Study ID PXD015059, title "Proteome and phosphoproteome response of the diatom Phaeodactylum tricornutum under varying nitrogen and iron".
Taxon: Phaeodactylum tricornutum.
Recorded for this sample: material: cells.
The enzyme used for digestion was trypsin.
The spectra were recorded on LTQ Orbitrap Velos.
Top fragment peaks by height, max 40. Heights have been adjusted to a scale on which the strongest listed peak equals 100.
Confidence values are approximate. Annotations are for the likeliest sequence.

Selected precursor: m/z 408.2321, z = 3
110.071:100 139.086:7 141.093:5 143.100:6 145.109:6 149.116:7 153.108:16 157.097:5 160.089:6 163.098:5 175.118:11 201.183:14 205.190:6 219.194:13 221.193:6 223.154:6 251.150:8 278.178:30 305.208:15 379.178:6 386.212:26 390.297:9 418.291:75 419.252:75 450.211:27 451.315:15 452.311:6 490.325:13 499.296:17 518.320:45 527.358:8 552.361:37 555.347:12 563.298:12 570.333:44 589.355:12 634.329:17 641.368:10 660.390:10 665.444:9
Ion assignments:
y_1 175.118
intact tag 305.208
y_3 379.178
y_4-CH4SO 386.212
b_1 419.252
y_4 450.211
a_2 490.325
y_5-CH4SO 499.296
b_2 518.320
y_5 563.298
y_6-CH4SO 570.333
b_3 589.355
y_6 634.329
y_7-CH4SO 641.368
b_4 660.390
Ranked matches:
- (+304.21)-NVAAIAM(+15.99)GR, 99%
Mods: an iTRAQ 8-plex tag on the N-terminus and oxidation on M7
Formula: C44[13C]7H91N16[15N]O15S
Explained intensity: 45%
Organism: Phaeodactylum tricornutum
Order not fixed by the main ion series: M7-G8